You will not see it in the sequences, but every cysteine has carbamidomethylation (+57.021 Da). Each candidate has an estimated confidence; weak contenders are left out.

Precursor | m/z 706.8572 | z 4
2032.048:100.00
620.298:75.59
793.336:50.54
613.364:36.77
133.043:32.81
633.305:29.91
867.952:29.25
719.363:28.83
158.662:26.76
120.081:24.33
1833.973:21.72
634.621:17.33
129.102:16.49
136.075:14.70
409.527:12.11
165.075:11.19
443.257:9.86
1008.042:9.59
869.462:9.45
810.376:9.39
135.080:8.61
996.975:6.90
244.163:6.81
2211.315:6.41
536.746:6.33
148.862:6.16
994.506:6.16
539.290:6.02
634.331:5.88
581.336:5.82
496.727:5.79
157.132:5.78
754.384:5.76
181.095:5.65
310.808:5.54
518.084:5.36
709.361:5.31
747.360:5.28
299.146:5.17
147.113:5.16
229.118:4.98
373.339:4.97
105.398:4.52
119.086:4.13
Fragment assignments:
620.298  y5
719.363  y6
754.384  y12^2+
867.952  y14^2+
1833.973  y15
2032.048  y17
633.305  b5
793.336  b6
996.975  b16^2+
536.746  b9-H2O^2+
229.118  internal LD
120.081  immonium F
133.043  immonium C(cam)
Top candidate: RNQSFCPTVNLDKLW(+31.99)TLVSEQTR
Conf.: 0.35
Neutral mass: 2823.400 Da

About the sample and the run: This sample is of Homo sapiens origin. Sample conditions: strain: HCT116; material: cells; treatment: DSP crosslinking; extract: immunoprecipitation, on-bead tryptic digest. Peptides were generated by digestion with trypsin. These spectra were measured on Q Exactive Plus. These are deconvoluted peaks, so an ion of higher charge, the precursor included, can appear at its 1+ m/z.